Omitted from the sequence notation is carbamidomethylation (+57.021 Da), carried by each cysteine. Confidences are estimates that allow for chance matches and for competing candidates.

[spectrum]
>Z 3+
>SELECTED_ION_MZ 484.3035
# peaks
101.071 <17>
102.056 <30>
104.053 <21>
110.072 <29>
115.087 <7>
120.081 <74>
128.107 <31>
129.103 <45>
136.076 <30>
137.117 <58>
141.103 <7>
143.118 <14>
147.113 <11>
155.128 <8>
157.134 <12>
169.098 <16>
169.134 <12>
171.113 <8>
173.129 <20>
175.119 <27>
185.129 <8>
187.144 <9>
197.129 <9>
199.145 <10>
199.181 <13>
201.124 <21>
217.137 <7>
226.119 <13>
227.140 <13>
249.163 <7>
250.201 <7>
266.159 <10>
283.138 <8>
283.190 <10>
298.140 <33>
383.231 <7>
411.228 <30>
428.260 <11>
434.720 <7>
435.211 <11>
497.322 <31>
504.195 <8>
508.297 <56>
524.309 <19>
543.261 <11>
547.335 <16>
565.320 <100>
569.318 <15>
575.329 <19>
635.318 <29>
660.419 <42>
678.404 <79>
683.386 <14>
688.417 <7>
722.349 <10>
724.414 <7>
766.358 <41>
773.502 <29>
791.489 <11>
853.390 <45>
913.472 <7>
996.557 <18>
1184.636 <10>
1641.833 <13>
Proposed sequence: LK[+8.0142]PAEILLGPQQK[+8.0142] [confident, 99%]
Modifications: a heavy SILAC label on K2 and a heavy SILAC label on K13; Explained intensity: 41%; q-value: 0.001; Source protein: Marker of proliferation Ki-67 (MKI67, A0A8V0XI12); Species: Gallus gallus
Ions assigned: 101.071 (immonium Q); 102.056 (immonium E); 137.117 (y(1)-H2O); 155.128 (y(1)); 250.201 (b(2)); 266.159 (y(2)-NH3); 283.190 (y(2)); 298.140 (int. PAE); 411.228 (int. PAEI); 508.297 (y(4)); 524.309 (int. PAEIL); 547.335 (b(5)); 565.320 (y(5)); 660.419 (b(6)); 678.404 (y(6)); 773.502 (b(7)); 791.489 (y(7))

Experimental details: The sample material stems from Gallus gallus. Sample conditions: material: mitotic chromosome scaffold; silac mix: SMC2 on versus SMC2 off. enzyme=trypsin. Recorded on LTQ Orbitrap Velos.